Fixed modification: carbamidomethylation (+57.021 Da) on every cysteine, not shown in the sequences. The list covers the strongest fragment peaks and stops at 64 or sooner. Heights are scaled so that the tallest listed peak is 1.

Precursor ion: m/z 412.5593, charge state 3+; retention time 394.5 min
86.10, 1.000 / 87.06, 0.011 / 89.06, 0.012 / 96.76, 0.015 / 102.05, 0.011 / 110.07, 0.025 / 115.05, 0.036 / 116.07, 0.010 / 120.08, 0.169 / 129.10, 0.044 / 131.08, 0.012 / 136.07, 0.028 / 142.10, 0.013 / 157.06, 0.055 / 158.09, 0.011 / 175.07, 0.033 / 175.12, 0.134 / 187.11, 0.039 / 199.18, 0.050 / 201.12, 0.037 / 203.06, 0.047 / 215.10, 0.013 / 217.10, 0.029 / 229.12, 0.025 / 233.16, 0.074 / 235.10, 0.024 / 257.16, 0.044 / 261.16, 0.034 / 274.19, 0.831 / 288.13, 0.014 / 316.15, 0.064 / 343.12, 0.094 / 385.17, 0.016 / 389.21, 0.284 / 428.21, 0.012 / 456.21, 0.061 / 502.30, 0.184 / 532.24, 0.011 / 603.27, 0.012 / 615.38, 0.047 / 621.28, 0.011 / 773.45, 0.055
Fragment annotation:
* 175.12 = y1
* 274.19 = y2
* 389.21 = y3
* 502.30 = y4
* 615.38 = y5
* 773.45 = y7
* 203.06 = b2
* 316.15 = b3
* 621.28 = b6
* 158.09 = y1-NH3
* 257.16 = y2-NH3
* 532.24 = b5-H2O
* 603.27 = b6-H2O
* 175.07 = a2
* 187.11 = internal DV-CO
* 201.12 = internal DL-CO
* 215.10 = internal DV
* 217.10 = internal FS-H2O
* 229.12 = internal DL
* 233.16 = internal LF-CO
* 235.10 = internal FS
* 261.16 = internal LF
* 86.10 = immonium L/I
* 120.08 = immonium F
Assignment: SDLFSALIDVR, probability 99%
Elemental formula: C55H90N14O18 | Precursor mass error: +0.3 ppm | Matched intensity: 86% | Bonds covered: 8 of 10 | Protein match: Disks large-like protein 1 (TrispH2_000924, A0ACD6BAH5) | Residues: 104-114

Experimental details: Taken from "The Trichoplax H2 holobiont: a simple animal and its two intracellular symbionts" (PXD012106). Taxonomy: Trichoplax sp. H2. Sample conditions: material: whole animals. Proteolytic enzyme: trypsin. The instrument in this experiment was Q Exactive; ions were fragmented by HCD.